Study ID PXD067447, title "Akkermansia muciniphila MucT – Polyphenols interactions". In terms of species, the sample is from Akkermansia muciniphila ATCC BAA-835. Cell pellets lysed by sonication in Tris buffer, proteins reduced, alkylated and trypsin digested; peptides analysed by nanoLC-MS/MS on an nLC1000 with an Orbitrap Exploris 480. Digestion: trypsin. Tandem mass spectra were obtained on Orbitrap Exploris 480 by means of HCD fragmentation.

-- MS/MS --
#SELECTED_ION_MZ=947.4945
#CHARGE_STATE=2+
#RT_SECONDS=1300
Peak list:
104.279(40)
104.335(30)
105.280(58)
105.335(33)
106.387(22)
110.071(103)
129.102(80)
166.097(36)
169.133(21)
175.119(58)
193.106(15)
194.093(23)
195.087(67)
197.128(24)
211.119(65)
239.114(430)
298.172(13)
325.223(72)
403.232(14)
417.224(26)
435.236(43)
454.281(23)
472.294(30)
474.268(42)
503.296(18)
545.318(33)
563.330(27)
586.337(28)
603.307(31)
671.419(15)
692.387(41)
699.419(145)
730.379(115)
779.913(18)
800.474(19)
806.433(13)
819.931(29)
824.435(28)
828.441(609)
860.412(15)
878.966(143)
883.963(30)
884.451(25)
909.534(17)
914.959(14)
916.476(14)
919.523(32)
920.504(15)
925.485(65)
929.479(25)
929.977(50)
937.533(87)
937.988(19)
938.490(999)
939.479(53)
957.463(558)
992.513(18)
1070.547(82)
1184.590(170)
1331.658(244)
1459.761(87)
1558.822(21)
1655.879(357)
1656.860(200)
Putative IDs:
#1 HTPVKFNIPQEEAVER, probability 0.99
Modified residues: none | Calculated monoisotopic mass: 1892.9745 Da | Intensity explained: 83% | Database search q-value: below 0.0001 | Neutral mass: 1892.974 Da
Identified fragments: 938.490 -> precursor-H2O++, 828.441 -> y14++, 957.463 -> y8, 239.114 -> b2, 1655.879 -> y14, 1331.658 -> y11, 1184.590 -> y10, 699.419 -> internal PVKFNI, 878.966 -> y15++, 730.379 -> y12++, 110.071 -> immonium H, 1459.761 -> y12, 937.533 -> b8, 1070.547 -> y9, 325.223 -> internal PVK, 211.119 -> a2, 175.119 -> y1, 435.236 -> b4, 474.268 -> y4, 692.387 -> b6-H2O, 545.318 -> b5-H2O, 919.523 -> b8-H2O, 603.307 -> y5, 472.294 -> internal PVKF, 819.931 -> y14-NH3++, 824.435 -> b7, 586.337 -> internal PVKFN, 563.330 -> b5, 417.224 -> b4-H2O, 197.128 -> internal PV, 169.133 -> internal PV-CO, 1558.822 -> y13, 779.913 -> y13++, 503.296 -> internal KFNI, 909.534 -> a8, 860.412 -> y7, 920.504 -> b8-NH3, 403.232 -> y3, 806.433 -> b7-H2O